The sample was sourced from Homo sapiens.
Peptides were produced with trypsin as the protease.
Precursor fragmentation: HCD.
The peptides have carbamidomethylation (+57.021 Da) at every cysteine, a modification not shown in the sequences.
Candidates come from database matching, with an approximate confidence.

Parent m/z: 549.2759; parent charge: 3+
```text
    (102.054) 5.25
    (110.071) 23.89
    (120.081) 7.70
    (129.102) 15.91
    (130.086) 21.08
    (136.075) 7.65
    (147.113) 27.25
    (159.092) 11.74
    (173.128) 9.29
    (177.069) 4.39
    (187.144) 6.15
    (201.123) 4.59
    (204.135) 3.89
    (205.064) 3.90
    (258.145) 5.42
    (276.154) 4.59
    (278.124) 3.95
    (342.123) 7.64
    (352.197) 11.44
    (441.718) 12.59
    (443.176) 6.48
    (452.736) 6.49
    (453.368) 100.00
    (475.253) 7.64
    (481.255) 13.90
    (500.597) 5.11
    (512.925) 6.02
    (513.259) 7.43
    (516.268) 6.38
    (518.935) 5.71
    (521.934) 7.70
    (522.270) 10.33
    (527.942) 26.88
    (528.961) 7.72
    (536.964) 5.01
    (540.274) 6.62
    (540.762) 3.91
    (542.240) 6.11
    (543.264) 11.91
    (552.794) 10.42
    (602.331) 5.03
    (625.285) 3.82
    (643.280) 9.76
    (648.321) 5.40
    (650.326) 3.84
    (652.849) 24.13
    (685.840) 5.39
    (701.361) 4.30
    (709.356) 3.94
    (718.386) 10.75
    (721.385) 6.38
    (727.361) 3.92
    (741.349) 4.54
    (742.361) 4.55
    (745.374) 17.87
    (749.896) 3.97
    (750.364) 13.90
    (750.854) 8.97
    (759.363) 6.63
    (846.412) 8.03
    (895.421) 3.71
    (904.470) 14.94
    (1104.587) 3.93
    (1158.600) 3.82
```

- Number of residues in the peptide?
  It contains 14 residues.

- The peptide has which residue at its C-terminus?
  Lysine [K].

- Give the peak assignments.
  {"147.11": "y1", "276.15": "y2", "718.39": "y6", "904.47": "y7", "452.74": "y7²⁺", "1104.59": "y9", "552.79": "y9²⁺", "602.33": "y10²⁺", "652.85": "y11²⁺", "721.39": "y12²⁺", "481.26": "y12³⁺", "749.90": "y13²⁺", "205.06": "b2", "342.12": "b3", "443.18": "b4", "542.24": "b5", "643.28": "b6", "742.36": "b7", "650.33": "b11²⁺", "685.84": "b12²⁺", "750.36": "b13²⁺", "129.10": "y1-H2O", "130.09": "y1-NH3", "258.15": "y2-H2O", "701.36": "y6-NH3", "278.12": "b3-CH4SO", "625.29": "b6-H2O", "741.35": "b13-H2O²⁺", "177.07": "a2", "527.94": "p-CH4SO³⁺", "543.26": "p-H2O³⁺", "173.13": "internal TV-CO", "201.12": "internal TV", "102.05": "imm(E)", "110.07": "imm(H)", "159.09": "imm(W)"}

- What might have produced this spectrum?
  M[Oxidation]GHTVTVWNRTAEK (0.99)